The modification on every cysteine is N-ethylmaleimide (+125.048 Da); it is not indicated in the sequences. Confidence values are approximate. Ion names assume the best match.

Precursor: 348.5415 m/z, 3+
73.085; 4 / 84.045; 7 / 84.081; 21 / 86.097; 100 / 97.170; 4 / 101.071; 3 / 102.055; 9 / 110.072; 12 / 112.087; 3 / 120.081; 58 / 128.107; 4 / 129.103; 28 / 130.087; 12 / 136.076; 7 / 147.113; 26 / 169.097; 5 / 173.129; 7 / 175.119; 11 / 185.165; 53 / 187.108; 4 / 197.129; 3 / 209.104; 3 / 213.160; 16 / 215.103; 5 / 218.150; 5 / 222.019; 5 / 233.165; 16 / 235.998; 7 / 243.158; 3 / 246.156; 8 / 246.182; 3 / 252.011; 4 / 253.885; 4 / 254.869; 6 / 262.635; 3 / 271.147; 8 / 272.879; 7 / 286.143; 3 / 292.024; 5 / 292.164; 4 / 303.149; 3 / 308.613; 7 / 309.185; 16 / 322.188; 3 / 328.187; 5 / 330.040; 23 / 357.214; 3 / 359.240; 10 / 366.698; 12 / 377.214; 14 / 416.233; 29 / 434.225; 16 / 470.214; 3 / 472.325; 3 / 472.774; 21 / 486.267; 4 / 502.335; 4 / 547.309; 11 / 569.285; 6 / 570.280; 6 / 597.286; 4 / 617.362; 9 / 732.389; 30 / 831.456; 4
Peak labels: y1 +K 147.113 | y2 +V 246.182 | y4 +KQ 502.335 | y5 +D 617.362 | y5^2 309.185 | y6 +D 732.389 | y6^2 366.698 | y7 +V 831.456 | y7^2 416.233 | y8^2 +L 472.774 | b2 +VL 213.160 | y1-18 129.103 | y1-17 130.087 | y3-17 357.214 | y4-17^2 243.158 | a2 185.165 | int(VD-28) 187.108 | int(VD) 215.103 | int(LVD) 328.187 | immonium Q-17 84.045 | immonium K-17 84.081 | immonium L/I 86.097 | immonium Q 101.071
Top candidate: VLVDDKQVK [0.99]
Backbone bonds with an ion: 7 of 8; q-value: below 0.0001; Precursor neutral mass: 1042.603 Da; Order not shown by the fragments: K6-Q7

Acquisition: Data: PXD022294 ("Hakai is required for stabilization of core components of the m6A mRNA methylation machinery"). Biological source: Drosophila melanogaster. Recorded for this sample: strain: S2R+; material: cells; genotype: control knockdown (lacZ dsRNA). The proteins were cleaved with trypsin. Setup: Q Exactive Plus, HCD.